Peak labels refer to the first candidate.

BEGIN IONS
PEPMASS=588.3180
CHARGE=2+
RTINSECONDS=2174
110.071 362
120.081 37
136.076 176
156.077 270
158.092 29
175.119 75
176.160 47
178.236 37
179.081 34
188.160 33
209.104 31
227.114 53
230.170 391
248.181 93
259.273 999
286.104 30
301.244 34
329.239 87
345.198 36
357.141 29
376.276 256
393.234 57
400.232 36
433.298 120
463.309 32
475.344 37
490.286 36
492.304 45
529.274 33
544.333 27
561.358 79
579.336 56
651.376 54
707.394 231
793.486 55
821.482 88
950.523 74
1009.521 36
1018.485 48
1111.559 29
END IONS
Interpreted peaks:
  156.077 y1+ +H
  227.114 y2+ +A
  329.239 b1+ +(tmt)-V
  492.304 b2+ +Y
  579.336 b3+ +S
  707.394 b5+ +AG
  209.104 y2-H2O+
  301.244 a1+
  110.071 H immonium
  136.076 Y immonium
  230.170 cleaved tag
Likeliest peptide: (tmt)-VYSAGIEAH
Match probability: 99%
Intensity explained: 40%
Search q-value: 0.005
Taxon: Bacillus subtilis
Measured neutral mass: 1174.621 Da
Termini: one end was not made by the enzyme
Residues the ladder does not order: A4-G5, I6-E7

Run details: The origin of the sample is Bacillus subtilis PY79. Conditions of this sample: strain: PY79; material: mature spores; extract: high pH reversed-phase peptide fraction; fraction: 2. The proteins had been digested by trypsin. Instrument = Orbitrap Fusion.